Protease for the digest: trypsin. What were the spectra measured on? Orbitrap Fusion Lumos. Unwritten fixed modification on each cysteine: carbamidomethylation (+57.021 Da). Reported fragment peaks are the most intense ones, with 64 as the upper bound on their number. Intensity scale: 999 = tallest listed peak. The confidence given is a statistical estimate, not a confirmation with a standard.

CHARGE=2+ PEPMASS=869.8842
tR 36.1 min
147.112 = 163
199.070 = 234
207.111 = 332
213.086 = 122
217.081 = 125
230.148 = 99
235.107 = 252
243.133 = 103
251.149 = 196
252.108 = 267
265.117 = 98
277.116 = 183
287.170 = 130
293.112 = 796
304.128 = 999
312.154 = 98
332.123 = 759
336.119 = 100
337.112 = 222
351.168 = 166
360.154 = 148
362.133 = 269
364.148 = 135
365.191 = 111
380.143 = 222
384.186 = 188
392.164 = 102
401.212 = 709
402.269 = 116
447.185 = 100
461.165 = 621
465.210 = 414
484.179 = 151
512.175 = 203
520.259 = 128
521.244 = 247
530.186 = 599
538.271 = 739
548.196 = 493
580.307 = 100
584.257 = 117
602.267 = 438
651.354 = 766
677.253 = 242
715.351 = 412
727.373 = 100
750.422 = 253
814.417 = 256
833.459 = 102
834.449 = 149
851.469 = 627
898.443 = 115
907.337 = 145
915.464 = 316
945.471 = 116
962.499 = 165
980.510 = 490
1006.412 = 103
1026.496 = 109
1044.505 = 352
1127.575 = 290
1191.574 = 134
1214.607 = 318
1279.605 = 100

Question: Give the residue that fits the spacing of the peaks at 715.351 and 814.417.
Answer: Measured gap 99.066 versus residue mass 99.068: a match to valine (V).

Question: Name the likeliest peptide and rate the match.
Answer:
1) [Gln->pyro-Glu]-QGYESFETVLHNGM[Oxidation]K: 99%

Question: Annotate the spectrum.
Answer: y1 (147.112) | ES-H2O internal (199.070) | SF-CO internal (207.111) | ES internal (217.081) | y2-CH4SO (230.148) | SF internal (235.107) | LH internal (251.149) | HN internal (252.108) | YE-CO internal (265.117) | y2-NH3 (277.116) | y3-CH4SO (287.170) | YE internal (293.112) | a3 (304.128) | b3 (332.123) | y3 (351.168) | YES-H2O internal (362.133) | ESF internal (364.148) | LHN internal (365.191) | YES internal (380.143) | y4-CH4SO (401.212) | b4 (461.165) | y4 (465.210) | b5-H2O (530.186) | y5-CH4SO (538.271) | b5 (548.196) | y5 (602.267) | y6-CH4SO (651.354) | b6-H2O (677.253) | y6 (715.351) | y7-CH4SO (750.422) | y7 (814.417) | y8-CH4SO (851.469) | y8-NH3 (898.443) | b8-H2O (907.337) | y8 (915.464) | y9-CH4SO (980.510) | b9-H2O (1006.412) | y9-H2O (1026.496) | y9 (1044.505) | y10-CH4SO (1127.575) | y10 (1191.574) | y11-CH4SO (1214.607)

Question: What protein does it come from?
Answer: Beta-lactamase domain protein (Fjoh_4881, A5FA92), residues 243 to 257.

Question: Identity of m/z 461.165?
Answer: It is b4 at m/z 461.165: the first 4 residues (QGYE), charge 1+.